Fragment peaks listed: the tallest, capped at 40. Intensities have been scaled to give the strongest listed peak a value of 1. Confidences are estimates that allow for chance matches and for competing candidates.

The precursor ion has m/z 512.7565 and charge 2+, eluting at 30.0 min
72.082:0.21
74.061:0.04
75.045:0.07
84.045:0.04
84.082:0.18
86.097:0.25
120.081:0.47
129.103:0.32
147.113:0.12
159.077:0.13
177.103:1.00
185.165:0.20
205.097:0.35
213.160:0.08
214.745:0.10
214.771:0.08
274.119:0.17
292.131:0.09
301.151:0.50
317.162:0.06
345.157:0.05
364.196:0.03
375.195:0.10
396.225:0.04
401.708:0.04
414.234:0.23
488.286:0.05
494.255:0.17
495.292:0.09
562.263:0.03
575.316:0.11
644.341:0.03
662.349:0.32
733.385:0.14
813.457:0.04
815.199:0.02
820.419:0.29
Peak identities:
* 84.082 = imm(K-NH3)
* 86.097 = imm(L/I)
* 120.081 = imm(F)
* 129.103 = y1-H2O
* 147.113 = y1
* 159.077 = int SA
* 177.103 = a2
* 205.097 = b2
* 274.119 = b3-H2O
* 292.131 = b3
* 345.157 = b4-H2O
* 375.195 = y3
* 401.708 = y8-H2O^2
* 488.286 = y4
* 575.316 = y5
* 644.341 = y6-H2O
* 662.349 = y6
* 733.385 = y7
* 820.419 = y8
Ranking:
* GFSASSLNNK | 0.99
Mass error: -0.1 ppm
Intensity explained: 67%
Bond coverage: 7 of 9
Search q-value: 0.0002
Species: Plasmodium falciparum
Order taken from the database: G1-F2

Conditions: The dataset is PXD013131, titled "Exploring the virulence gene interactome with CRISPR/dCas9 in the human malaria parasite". Material from Plasmodium falciparum 3D7 was analysed. Protein cleavage by trypsin. Fragment spectra were generated by HCD and measured on Q Exactive HF-X.